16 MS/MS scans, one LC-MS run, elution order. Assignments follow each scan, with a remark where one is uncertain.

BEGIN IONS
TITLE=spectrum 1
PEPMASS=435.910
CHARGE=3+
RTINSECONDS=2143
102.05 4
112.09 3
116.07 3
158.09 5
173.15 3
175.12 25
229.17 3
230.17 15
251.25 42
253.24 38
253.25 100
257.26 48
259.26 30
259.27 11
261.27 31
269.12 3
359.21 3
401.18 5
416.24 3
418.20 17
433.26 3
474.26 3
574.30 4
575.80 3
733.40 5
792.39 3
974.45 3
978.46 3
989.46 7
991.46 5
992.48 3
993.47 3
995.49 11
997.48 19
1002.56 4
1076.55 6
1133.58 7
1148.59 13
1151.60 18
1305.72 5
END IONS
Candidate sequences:
- [TMT6plex]-EGK[TMT6plex]DNER - fairly high, 85%
Peak annotations:
imm E	102.05
imm R-NH3	112.09
y(1)-NH3	158.09
y(1)	175.12
whole tag	230.17
b(1)	359.21
y(3)-NH3	401.18
b(2)	416.24
y(3)	418.20
y(6)++	474.26
b(5)	1002.56
prec	1305.72

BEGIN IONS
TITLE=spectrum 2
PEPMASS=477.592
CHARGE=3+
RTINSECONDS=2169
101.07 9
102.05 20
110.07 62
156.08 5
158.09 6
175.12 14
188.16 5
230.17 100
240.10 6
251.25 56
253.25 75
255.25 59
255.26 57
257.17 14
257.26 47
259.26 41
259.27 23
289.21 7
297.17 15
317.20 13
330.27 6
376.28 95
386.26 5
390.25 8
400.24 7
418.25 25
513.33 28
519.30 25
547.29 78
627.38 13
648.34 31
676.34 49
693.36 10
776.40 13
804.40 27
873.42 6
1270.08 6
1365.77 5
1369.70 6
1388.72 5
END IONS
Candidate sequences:
- [TMT6plex]-STEEQNHK[TMT6plex] - high, 98%
Peak annotations:
imm Q	101.07
imm E	102.05
imm H	110.07
whole tag	230.17
y(2)++	257.17
a(1)	289.21
b(1)	317.20
y(1)	376.28
a(2)	390.25
b(2)-H2O	400.24
b(2)	418.25
y(2)	513.33
a(3)	519.30
b(3)	547.29
y(3)	627.38
a(4)	648.34
b(4)	676.34
a(5)	776.40
b(5)	804.40

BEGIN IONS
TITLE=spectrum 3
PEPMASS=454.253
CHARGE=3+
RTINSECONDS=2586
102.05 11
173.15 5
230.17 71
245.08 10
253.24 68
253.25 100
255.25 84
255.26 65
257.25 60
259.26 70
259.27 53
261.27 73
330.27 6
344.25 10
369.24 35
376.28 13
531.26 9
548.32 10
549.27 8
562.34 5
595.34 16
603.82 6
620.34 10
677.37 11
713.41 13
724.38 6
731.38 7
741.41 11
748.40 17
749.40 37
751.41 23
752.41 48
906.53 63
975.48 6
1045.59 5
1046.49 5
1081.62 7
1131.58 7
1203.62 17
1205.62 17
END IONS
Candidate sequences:
- [TMT6plex]-RPEEK[TMT6plex]ED - medium, 65%
Peak annotations:
imm E	102.05
whole tag	230.17
y(2)-H2O	245.08
b(3)-NH3	595.34
y(3)	620.34
b(4)-NH3	724.38
y(4)-H2O	731.38
b(4)	741.41
y(4)	749.40
y(6)	975.48
b(5)-NH3	1081.62

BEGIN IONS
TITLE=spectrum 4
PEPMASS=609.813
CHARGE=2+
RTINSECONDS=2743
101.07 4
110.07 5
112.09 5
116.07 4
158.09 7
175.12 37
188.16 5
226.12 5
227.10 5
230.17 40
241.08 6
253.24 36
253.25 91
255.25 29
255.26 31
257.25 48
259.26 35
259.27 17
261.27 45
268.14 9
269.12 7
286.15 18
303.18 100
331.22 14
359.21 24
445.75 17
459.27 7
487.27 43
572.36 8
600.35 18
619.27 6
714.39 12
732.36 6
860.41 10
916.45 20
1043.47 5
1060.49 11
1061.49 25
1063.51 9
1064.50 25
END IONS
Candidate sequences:
- [TMT6plex]-EQINSDQR - fairly high, 95%
Peak annotations:
imm Q	101.07
imm R-NH3	112.09
y(1)-NH3	158.09
y(1)	175.12
whole tag	230.17
y(2)-NH3	286.15
y(2)	303.18
a(1)	331.22
b(1)	359.21
a(2)	459.27
b(2)	487.27
a(3)	572.36
b(3)	600.35
y(5)	619.27
b(4)	714.39
y(6)	732.36
y(7)	860.41
b(6)	916.45

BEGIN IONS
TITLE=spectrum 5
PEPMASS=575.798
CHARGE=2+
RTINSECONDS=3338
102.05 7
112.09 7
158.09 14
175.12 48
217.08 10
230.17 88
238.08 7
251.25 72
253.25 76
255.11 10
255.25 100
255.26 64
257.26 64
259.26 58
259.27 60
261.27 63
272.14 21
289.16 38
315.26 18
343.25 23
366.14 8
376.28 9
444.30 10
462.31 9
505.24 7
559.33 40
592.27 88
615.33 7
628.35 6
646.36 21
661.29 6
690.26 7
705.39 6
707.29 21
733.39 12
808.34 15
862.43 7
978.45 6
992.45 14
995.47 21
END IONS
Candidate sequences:
- [TMT6plex]-IESSSENR - fairly high, 85%
Peak annotations:
imm E	102.05
imm R-NH3	112.09
y(1)-NH3	158.09
y(1)	175.12
whole tag	230.17
y(2)-NH3	272.14
y(2)	289.16
a(1)	315.26
b(1)	343.25
a(2)	444.30
y(4)	505.24
b(3)	559.33
y(5)	592.27
b(4)-H2O	628.35
b(4)	646.36
y(6)-H2O	661.29
a(5)	705.39
b(5)	733.39
y(7)	808.34
b(6)	862.43

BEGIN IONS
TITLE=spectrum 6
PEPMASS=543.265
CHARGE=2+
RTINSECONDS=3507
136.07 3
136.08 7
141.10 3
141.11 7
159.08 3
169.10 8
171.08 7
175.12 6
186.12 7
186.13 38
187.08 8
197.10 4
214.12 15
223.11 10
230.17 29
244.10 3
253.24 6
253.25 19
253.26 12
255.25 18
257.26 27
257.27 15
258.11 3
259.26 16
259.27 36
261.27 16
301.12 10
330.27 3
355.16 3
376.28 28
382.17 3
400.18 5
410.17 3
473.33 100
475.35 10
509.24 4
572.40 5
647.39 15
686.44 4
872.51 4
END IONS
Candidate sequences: not identified

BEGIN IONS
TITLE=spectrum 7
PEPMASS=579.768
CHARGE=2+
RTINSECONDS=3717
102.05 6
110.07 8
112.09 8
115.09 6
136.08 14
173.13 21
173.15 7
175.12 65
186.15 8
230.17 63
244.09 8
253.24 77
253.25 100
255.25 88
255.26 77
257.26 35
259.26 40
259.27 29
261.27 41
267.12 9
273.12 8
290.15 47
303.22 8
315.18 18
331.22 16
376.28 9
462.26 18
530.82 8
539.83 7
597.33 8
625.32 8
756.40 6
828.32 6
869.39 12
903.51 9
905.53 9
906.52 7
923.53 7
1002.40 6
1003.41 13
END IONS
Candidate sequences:
- [TMT6plex]-TMYEDDR - medium, 70%
Peak annotations:
imm E	102.05
imm R-NH3	112.09
imm Y	136.08
y(1)	175.12
whole tag	230.17
y(2)-NH3	273.12
y(2)	290.15
a(1)	303.22
b(1)	331.22
b(2)	462.26
a(3)	597.33
b(3)	625.32
y(6)	828.32
b(5)	869.39

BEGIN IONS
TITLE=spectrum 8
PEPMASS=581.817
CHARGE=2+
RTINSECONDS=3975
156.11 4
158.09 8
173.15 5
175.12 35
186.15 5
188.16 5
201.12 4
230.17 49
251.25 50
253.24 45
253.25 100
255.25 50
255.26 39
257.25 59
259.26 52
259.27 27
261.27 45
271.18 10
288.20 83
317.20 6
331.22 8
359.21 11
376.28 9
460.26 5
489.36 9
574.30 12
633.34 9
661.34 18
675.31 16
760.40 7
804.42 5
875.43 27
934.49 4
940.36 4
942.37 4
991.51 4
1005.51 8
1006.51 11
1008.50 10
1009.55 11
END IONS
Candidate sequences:
- [TMT6plex]-ETNSVDLR - fairly high, 95%
Peak annotations:
y(1)-NH3	158.09
y(1)	175.12
whole tag	230.17
y(2)-NH3	271.18
y(2)	288.20
a(1)	331.22
b(1)	359.21
b(2)	460.26
b(3)	574.30
a(4)	633.34
b(4)	661.34
b(5)	760.40
y(7)	804.42
b(6)	875.43

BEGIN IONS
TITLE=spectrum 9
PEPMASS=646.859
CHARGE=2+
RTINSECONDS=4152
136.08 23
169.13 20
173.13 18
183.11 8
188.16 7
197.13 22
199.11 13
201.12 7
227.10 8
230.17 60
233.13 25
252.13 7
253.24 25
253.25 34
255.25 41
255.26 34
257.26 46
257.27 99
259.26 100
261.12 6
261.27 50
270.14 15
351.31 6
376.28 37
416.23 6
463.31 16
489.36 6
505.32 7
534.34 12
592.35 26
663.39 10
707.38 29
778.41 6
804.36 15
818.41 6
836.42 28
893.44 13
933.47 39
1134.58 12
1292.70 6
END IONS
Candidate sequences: unassigned

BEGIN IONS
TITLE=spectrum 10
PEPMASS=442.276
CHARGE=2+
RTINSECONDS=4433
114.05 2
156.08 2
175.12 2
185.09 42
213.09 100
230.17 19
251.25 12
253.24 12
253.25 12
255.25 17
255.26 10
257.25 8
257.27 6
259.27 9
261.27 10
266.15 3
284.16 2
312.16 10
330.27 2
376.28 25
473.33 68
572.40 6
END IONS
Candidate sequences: no reliable match

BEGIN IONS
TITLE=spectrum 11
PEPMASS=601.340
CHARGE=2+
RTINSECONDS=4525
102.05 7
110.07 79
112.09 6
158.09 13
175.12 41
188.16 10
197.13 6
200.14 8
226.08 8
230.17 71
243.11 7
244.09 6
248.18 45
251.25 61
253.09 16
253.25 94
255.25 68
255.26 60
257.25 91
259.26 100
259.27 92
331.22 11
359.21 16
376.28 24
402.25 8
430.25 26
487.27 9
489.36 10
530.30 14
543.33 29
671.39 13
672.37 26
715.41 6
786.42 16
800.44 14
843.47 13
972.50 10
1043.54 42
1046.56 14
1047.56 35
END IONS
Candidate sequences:
- [TMT6plex]-EAIENQIR - fairly high, 85%
Peak annotations:
imm E	102.05
imm R-NH3	112.09
y(1)-NH3	158.09
y(1)	175.12
whole tag	230.17
a(1)	331.22
b(1)	359.21
b(2)	430.25
y(4)	530.30
b(3)	543.33
b(4)	672.37
b(5)	786.42
y(7)	843.47

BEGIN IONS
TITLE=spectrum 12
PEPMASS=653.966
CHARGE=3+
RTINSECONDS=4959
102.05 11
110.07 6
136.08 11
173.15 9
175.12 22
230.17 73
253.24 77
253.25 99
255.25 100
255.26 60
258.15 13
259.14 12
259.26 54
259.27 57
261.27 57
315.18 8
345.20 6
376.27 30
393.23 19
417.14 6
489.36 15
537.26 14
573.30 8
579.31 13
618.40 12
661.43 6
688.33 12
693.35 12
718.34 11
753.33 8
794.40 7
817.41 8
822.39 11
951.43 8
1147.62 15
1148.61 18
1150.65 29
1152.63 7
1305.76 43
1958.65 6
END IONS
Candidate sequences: unknown

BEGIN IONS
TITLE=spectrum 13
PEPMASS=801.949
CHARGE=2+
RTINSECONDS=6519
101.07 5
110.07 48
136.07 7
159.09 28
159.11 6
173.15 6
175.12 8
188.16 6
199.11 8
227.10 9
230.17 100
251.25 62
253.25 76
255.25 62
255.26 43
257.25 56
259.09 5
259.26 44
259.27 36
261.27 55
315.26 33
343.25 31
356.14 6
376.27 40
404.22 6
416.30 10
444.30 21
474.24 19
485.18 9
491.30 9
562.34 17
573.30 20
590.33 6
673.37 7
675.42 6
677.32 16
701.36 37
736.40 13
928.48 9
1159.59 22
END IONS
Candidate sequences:
- [TMT6plex]-LTPEEEIADK[TMT6plex] - fairly high, 90%
Peak annotations:
whole tag	230.17
a(1)	315.26
b(1)	343.25
y(1)	376.27
a(2)	416.30
b(2)	444.30
y(2)	491.30
y(3)	562.34
y(4)	675.42
b(6)	928.48
y(8)	1159.59

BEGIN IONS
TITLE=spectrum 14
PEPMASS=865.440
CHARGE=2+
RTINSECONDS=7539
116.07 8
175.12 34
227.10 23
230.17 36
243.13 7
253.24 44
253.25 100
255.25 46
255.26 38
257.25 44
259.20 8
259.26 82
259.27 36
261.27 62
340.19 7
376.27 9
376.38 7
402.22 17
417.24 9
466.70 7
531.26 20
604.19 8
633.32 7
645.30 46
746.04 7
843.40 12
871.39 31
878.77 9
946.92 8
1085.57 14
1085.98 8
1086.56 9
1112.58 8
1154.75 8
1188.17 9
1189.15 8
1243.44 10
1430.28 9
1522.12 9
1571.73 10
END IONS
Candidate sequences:
- [TMT6plex]-GDENPEILSELER - fairly high, 95%
Peak annotations:
y(1)	175.12
whole tag	230.17
a(1)	259.20
internal-PEI	340.19
b(2)	402.22
y(3)	417.24
b(3)	531.26
y(5)	633.32
b(4)	645.30
a(6)	843.40
b(6)	871.39
y(9)	1085.57

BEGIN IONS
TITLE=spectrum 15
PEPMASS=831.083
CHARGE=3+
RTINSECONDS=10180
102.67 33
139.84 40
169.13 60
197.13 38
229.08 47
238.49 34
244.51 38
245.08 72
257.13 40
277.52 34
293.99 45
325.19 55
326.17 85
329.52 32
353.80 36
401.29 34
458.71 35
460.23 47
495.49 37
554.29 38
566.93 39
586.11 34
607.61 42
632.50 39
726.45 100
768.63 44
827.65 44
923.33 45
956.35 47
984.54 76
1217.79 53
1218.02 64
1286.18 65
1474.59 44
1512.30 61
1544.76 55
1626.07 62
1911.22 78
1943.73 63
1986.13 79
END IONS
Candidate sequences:
- [Acetyl]-ADEQEQQVPVQNVEEPLDLIR - low, 60%
Peak annotations:
b(2)	229.08
y(3)	401.29
y(6)	726.45
y(8)	984.54

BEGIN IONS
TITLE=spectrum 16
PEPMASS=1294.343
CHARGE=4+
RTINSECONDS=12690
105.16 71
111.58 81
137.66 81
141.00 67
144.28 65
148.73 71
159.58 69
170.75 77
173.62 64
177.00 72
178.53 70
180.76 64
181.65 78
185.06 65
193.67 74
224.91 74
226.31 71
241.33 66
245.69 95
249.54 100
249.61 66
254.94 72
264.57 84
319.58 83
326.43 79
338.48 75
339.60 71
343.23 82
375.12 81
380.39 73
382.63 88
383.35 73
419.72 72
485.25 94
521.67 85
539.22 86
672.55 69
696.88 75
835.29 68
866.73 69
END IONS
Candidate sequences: unidentified

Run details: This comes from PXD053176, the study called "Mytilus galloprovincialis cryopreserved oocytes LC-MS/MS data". Sample: Mytilus galloprovincialis. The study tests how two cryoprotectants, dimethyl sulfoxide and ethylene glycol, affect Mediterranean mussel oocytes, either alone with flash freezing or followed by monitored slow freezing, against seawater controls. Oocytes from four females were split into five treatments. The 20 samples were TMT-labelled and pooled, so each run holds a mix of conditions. The peptides result from digestion with trypsin. Acquisition was done on LTQ Orbitrap Elite.